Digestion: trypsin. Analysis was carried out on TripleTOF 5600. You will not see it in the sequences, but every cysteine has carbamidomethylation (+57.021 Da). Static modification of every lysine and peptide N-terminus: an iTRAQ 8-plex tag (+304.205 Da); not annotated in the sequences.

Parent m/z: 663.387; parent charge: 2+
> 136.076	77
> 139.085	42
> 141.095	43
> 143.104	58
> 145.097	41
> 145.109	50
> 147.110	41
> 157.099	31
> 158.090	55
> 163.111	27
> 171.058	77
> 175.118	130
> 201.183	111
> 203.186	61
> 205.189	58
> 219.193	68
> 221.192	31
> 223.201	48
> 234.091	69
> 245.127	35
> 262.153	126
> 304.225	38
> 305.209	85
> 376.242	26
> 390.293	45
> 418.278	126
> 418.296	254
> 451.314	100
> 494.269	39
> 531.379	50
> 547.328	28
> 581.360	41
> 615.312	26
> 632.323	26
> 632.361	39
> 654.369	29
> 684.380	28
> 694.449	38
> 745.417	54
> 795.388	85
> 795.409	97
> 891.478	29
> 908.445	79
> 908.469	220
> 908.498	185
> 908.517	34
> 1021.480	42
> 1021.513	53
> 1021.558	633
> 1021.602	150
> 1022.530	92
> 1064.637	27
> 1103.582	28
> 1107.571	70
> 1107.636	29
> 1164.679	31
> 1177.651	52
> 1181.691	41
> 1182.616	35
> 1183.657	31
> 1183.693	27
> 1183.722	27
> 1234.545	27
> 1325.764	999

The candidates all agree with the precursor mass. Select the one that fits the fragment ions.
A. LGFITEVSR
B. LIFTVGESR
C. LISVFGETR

B, which is LIFTVGESR.

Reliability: firm
Labelled peaks:
158.090: y1-NH3
175.118: y1
245.127: y2-NH3
262.153: y2
418.296: b1
531.379: b2
795.409: y7
891.478: y8-NH3
908.498: y8
1064.637: b7